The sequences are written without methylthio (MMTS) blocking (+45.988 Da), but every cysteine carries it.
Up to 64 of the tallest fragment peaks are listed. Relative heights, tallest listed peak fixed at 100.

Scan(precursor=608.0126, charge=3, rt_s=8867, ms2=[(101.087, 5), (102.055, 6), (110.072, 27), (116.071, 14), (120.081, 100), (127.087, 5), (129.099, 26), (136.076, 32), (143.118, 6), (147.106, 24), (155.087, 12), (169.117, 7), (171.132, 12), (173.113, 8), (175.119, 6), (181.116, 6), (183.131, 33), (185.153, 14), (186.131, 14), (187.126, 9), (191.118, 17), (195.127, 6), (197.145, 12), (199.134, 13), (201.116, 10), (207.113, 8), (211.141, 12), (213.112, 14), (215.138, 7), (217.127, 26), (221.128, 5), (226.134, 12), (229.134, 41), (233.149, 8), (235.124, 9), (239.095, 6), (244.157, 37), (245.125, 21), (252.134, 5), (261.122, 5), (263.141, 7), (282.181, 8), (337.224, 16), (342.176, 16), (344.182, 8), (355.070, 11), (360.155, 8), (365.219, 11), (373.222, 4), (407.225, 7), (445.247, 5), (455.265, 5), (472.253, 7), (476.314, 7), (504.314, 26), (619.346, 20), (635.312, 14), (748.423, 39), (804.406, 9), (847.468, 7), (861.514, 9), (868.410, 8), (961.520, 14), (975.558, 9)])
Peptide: KYVIPFLNVLNNYPK
Probability correct: 0.90
Monoisotopic mass: 1821.0189 Da
Mass error: -1.6 ppm
Matched intensity: 31%
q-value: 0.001
Neutral mass: 1821.016 Da
Stretches of unproven order: K1-I4, P5-F6, V9-L10, Y13-K15
Assignments:
  120.081 imm. F
  136.076 imm. Y
  342.176 int(LNN)
  373.222 b3-H2O
  407.225 y3
  472.253 int(PFLN)
  504.314 b4
  635.312 y5
  748.423 b6
  847.468 y7
  861.514 b7
  961.520 y8
  975.558 b8

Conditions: Sample from Campylobacter jejuni subsp. jejuni 81116. The sample: strain: 81116; genome: CP000814; material: cells; extract: periplasmic proteins (osmotic shock, TCA precipitation); medium: BHI with 5% fetal bovine serum; time: 16-18 h; setting: microaerobic, 37 °C. Protein digestion was performed with trypsin. For these measurements the instrument was Q Exactive.